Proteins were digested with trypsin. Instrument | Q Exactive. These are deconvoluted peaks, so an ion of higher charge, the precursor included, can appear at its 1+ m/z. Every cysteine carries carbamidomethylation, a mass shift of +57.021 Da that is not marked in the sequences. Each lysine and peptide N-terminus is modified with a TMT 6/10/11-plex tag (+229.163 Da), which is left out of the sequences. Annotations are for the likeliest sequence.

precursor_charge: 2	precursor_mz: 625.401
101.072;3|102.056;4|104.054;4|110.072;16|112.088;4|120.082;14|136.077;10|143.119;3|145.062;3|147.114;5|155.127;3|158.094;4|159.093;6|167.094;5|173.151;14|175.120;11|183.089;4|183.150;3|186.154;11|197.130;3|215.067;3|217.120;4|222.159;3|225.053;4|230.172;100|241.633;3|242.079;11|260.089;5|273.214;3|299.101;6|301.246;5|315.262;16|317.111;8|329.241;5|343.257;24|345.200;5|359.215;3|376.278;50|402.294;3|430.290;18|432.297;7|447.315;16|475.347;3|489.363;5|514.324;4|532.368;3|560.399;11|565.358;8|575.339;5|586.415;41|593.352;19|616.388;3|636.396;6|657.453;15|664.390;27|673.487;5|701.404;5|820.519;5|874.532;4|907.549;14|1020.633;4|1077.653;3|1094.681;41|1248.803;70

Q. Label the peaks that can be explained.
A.
  136.077 Y immonium
  230.172 intact tag
  315.262 a1+
  343.257 b1+
  376.278 y1+
  402.294 a2+
  430.290 b2+
  489.363 y2+
  565.358 a3+
  575.339 b3-H2O+
  586.415 y3+
  593.352 b3+
  636.396 a4+
  657.453 y4+
  664.390 b4+
  820.519 y5+
  874.532 b6+
  907.549 y6+

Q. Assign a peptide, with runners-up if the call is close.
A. LSYAPLK
Est. probability: 99%
Not ruled out: none close

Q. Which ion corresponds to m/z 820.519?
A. Assignment for m/z 820.519: y5+, i.e. the last 5 residues (YAPLK), charge 1+.